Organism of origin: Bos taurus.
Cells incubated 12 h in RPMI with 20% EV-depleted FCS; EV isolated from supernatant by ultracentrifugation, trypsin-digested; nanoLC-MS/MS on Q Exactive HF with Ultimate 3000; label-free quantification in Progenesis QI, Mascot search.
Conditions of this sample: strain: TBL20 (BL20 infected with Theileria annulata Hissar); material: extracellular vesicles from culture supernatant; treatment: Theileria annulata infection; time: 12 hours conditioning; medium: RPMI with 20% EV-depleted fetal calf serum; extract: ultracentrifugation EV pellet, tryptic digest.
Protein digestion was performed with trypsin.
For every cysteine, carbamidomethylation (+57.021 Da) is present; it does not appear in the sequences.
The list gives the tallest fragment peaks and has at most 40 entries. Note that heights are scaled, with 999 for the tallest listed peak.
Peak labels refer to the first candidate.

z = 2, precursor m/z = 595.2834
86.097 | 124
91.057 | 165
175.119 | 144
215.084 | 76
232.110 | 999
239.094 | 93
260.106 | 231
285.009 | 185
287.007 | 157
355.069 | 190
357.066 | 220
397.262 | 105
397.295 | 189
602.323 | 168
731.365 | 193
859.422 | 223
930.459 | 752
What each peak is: 86.097 = Imm-L/I, 175.119 = y1, 232.110 = a2, 260.106 = b2, 602.323 = y5, 731.365 = y6, 859.422 = y7, 930.459 = y8
Candidate sequences:
* CVAQEEQGLR (prob. 99%)
PTMs: only the fixed ones
Formula: C47H80N16O18S
Share of listed intensity explained: 67%
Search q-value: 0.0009
Neutral mass: 1188.552 Da